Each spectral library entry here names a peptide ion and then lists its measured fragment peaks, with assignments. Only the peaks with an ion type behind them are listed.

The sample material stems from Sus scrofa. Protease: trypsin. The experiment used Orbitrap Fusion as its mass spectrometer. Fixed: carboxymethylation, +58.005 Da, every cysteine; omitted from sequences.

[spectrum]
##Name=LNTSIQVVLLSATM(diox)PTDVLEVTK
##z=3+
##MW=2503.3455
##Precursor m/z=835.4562
201.125  7 (internal SI)
228.137  12 (b2)
247.078  8 (internal TM(diox)-18)
248.163  12 (y2)
265.088  9 (internal TM(diox))
329.187  10 (b3)
413.211  9 (internal PTDV)
428.256  13 (internal SIQV)
476.273  18 (y4)
501.288  19 (y9^2)
526.292  7 (internal PTDVL)
589.367  9 (y5)
655.341  12 (internal PTDVLE)
756.436  13 (b7)
803.467  9 (y7)
837.496  8 (b8-18)
838.485  15 (b8-17)
855.501  15 (b8)
904.505  8 (y8)
968.587  13 (b9)
1001.566  100 (y9)
1164.603  25 (y10)
1265.647  26 (y11)
1405.692  9 (y13-18)
1423.715  18 (y13)
Conf.: probable